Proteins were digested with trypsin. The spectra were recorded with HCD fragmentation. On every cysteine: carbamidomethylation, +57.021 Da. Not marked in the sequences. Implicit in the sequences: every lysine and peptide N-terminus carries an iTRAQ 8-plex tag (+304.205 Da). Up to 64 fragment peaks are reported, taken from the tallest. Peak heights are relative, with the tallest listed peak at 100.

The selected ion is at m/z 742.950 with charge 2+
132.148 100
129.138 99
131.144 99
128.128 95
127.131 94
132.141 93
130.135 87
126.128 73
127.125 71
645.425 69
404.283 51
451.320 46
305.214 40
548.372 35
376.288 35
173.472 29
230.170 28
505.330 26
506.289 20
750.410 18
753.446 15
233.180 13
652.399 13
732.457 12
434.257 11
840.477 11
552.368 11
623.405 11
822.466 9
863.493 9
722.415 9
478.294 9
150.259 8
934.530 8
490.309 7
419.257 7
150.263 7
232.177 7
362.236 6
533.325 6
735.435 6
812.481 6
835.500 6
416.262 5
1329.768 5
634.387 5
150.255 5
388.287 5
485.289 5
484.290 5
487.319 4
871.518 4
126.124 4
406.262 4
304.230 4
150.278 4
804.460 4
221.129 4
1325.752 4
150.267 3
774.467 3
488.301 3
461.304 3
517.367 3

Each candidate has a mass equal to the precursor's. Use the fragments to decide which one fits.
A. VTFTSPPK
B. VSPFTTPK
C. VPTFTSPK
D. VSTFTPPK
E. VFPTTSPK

Answer: A

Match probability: 99%
Peaks accounted for:
  305.214 intact tag
  376.288 a1
  404.283 b1
  451.320 y1
  487.319 b2-H2O
  505.330 b2
  548.372 y2
  634.387 b3-H2O
  645.425 y3
  652.399 b3
  732.457 y4
  735.435 b4-H2O
  753.446 b4
  812.481 a5
  822.466 b5-H2O
  840.477 b5